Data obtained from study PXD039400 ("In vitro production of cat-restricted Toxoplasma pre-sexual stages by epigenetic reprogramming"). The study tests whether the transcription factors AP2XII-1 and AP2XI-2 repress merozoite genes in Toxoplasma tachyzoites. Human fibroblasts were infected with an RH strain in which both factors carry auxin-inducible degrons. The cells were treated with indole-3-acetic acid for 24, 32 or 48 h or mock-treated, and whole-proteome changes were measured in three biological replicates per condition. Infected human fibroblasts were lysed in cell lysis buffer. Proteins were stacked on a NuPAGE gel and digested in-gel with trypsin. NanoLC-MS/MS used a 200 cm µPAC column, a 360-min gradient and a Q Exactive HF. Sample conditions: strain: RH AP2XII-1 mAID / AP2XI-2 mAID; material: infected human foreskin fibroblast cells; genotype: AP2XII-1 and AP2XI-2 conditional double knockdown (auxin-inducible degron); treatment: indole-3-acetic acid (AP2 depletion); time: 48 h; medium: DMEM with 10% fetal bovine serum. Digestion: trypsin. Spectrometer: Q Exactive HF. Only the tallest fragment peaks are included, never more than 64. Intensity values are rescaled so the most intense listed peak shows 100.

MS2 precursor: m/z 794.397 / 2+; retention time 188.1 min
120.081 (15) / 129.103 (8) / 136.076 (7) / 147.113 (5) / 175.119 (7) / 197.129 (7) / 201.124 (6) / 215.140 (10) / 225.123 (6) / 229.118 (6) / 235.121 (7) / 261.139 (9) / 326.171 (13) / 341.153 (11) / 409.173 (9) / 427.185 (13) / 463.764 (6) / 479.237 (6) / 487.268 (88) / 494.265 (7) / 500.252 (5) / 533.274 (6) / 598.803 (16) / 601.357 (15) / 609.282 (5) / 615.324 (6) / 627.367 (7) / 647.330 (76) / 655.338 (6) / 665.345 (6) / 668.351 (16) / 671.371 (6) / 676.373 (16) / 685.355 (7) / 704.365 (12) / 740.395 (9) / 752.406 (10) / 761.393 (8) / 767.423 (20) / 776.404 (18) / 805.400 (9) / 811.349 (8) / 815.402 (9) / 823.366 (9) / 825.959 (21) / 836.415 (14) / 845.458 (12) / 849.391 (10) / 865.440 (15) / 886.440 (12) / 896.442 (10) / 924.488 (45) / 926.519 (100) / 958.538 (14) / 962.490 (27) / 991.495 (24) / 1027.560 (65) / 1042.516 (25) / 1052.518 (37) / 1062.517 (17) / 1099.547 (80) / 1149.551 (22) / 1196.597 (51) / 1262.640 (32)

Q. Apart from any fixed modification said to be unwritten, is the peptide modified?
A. Nope.

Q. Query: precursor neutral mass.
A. Multiplying (m/z − 1.00728) by 2 gives a neutral mass of 1586.779 Da.

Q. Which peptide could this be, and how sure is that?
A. FFPPSFAPAFSASSK (almost certain, 99%)

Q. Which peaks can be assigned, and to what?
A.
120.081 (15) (F immonium) / 129.103 (8) (y1-H2O) / 136.076 (7) (unknown) / 147.113 (5) (y1) / 175.119 (7) (unknown) / 197.129 (7) (unknown) / 201.124 (6) (unknown) / 215.140 (10) (unknown) / 225.123 (6) (unknown) / 229.118 (6) (unknown) / 235.121 (7) (unknown) / 261.139 (9) (unknown) / 326.171 (13) (unknown) / 341.153 (11) (unknown) / 409.173 (9) (unknown) / 427.185 (13) (unknown) / 463.764 (6) (unknown) / 479.237 (6) (y5) / 487.268 (88) (unknown) / 494.265 (7) (unknown) / 500.252 (5) (PPSFA internal) / 533.274 (6) (unknown) / 598.803 (16) (y12++) / 601.357 (15) (unknown) / 609.282 (5) (y6-NH3) / 615.324 (6) (unknown) / 627.367 (7) (unknown) / 647.330 (76) (y13++) / 655.338 (6) (unknown) / 665.345 (6) (unknown) / 668.351 (16) (unknown) / 671.371 (6) (unknown) / 676.373 (16) (unknown) / 685.355 (7) (unknown) / 704.365 (12) (unknown) / 740.395 (9) (unknown) / 752.406 (10) (unknown) / 761.393 (8) (unknown) / 767.423 (20) (unknown) / 776.404 (18) (y8-H2O) / 805.400 (9) (unknown) / 811.349 (8) (unknown) / 815.402 (9) (unknown) / 823.366 (9) (unknown) / 825.959 (21) (unknown) / 836.415 (14) (unknown) / 845.458 (12) (unknown) / 849.391 (10) (unknown) / 865.440 (15) (y9) / 886.440 (12) (unknown) / 896.442 (10) (unknown) / 924.488 (45) (unknown) / 926.519 (100) (unknown) / 958.538 (14) (unknown) / 962.490 (27) (b9) / 991.495 (24) (unknown) / 1027.560 (65) (unknown) / 1042.516 (25) (unknown) / 1052.518 (37) (unknown) / 1062.517 (17) (unknown) / 1099.547 (80) (y11) / 1149.551 (22) (unknown) / 1196.597 (51) (b11) / 1262.640 (32) (unknown)

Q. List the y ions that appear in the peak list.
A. y1, y5, y9, y11, y12 and y13.